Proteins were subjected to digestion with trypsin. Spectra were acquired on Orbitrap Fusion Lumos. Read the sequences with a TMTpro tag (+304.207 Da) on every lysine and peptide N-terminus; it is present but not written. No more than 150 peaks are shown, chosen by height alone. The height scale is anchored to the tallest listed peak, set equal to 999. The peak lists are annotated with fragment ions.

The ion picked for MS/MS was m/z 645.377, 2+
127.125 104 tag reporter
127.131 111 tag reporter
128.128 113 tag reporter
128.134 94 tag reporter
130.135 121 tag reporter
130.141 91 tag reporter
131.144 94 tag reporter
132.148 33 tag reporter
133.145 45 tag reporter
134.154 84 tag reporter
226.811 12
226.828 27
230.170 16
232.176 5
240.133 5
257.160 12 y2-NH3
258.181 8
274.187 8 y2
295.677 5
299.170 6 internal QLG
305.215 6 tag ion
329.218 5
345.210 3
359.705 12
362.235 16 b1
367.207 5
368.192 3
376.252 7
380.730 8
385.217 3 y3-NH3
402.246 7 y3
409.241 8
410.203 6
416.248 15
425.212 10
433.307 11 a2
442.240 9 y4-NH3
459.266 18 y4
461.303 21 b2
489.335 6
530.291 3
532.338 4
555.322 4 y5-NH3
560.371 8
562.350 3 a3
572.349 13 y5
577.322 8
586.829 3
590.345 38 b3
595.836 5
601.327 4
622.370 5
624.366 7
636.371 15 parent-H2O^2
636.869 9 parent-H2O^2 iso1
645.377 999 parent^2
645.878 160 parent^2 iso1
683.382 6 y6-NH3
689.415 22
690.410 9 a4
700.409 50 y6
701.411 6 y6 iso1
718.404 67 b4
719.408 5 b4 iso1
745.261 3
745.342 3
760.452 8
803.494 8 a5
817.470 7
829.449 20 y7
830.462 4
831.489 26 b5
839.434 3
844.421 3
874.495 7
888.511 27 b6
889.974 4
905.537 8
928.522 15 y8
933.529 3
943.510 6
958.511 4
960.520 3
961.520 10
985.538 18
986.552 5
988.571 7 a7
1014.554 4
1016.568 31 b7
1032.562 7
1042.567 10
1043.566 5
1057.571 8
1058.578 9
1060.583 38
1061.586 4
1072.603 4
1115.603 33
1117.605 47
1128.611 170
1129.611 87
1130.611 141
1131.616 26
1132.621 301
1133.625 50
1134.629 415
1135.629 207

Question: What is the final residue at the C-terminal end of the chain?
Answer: Arginine (R).

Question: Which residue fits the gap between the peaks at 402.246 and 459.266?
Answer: Difference 57.020, in line with glycine (G) (residue mass 57.021).

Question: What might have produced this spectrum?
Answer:
  GVEQLGQVR [99%]